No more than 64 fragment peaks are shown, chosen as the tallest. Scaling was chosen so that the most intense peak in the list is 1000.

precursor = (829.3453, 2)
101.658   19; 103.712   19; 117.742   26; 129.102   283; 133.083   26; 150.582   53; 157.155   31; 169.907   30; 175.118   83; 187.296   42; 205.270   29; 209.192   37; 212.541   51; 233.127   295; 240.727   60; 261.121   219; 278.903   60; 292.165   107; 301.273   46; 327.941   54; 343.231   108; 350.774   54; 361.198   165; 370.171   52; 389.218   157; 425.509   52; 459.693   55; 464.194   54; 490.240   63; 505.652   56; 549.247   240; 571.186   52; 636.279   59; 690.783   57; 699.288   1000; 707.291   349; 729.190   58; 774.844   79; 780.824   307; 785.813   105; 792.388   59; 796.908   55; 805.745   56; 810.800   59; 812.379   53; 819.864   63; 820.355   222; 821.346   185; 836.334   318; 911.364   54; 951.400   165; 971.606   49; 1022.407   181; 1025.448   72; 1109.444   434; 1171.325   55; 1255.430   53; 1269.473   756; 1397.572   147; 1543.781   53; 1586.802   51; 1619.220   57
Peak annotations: 175.118 [y1] | 361.198 [y2] | 490.240 [y3] | 707.291 [y5] | 836.334 [y6] | 1022.407 [y7] | 1109.444 [y8] | 1269.473 [y9] | 1397.572 [y10] | 699.288 [y10²⁺] | 780.824 [y11²⁺] | 261.121 [b2] | 389.218 [b3] | 549.247 [b4] | 636.279 [b5] | 951.400 [b7] | 233.127 [a2] | 292.165 [internal YK]
Rank 1: PYKC[Carbamidomethyl]SWEGC[Carbamidomethyl]EWR
Confidence: confident
Chemical formula: C73H100N20O21S2 | Cleavages seen: 10 of 11 | Order taken from the database: G8-C9

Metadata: The sample: run type: standard. Fragmentation was done with HCD. The sample consists of synthetic peptides.